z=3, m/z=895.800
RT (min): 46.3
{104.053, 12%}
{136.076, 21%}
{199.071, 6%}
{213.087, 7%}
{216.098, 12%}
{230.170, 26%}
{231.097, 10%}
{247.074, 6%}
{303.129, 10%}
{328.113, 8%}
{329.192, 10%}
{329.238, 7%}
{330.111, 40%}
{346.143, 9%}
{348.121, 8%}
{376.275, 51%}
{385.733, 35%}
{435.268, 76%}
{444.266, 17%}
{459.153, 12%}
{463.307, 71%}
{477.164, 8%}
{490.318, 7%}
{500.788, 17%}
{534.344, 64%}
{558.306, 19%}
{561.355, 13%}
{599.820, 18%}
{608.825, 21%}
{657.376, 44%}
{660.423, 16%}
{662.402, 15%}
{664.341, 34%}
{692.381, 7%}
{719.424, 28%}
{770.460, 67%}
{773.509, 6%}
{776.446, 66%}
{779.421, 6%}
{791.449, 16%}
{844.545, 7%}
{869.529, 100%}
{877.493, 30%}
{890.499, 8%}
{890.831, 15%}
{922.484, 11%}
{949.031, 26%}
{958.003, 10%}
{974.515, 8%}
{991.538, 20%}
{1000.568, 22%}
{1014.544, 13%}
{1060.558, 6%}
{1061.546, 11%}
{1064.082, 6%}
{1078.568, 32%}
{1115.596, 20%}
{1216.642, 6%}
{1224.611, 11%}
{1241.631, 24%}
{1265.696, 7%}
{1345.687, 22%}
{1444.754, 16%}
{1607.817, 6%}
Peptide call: (tmt)-DVNVLVMDTEVYSNTGGQASK(tmt)
Conf.: 98%
Not ruled out: none in contention
Mods: a TMT 6/10/11-plex tag on the N-terminus and a TMT 6/10/11-plex tag on K21
Formula: C109[13C]8H191N27[15N]2O40S
Calculated monoisotopic mass: 2684.3733 Da
Bonds covered: 19 of 20
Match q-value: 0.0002
Source protein: Pyruvate:ferredoxin oxidoreductase (nifJ, A0ABX6NC80)
Neutral mass: 2684.378 Da
Stretches of unproven order: D1-V2
Matched peaks: Imm-M = 104.05; Imm-Y = 136.08; int. TE-18 = 213.09; int. NT = 216.10; cleaved tag = 230.17; int. TE = 231.10; int. MD = 247.07; int. SNT = 303.13; int. MDT-18 = 330.11; int. VMD = 346.14; int. MDT = 348.12; y1 = 376.28; b2 = 444.27; y2 = 463.31; int. MDTE = 477.16; y3 = 534.34; b3 = 558.31; b4 = 657.38; y4 = 662.40; y5 = 719.42; b5 = 770.46; y6 = 776.45; b6 = 869.53; y7 = 877.49; y8-17 = 974.52; y8 = 991.54; b7 = 1000.57; y9-18 = 1060.56; y9-17 = 1061.55; y9 = 1078.57; b8 = 1115.60; b9 = 1216.64; y10-17 = 1224.61; y10 = 1241.63; b10 = 1345.69; b11 = 1444.75; b12 = 1607.82

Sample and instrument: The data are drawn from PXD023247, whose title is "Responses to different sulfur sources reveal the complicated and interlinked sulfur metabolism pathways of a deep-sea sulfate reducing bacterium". Sampled organism(s): Oceanidesulfovibrio marinus. Experimental condition: run type: fraction series; strain: CS1; material: cells. The enzyme used for digestion was trypsin. Acquisition: HCD on Q Exactive Plus.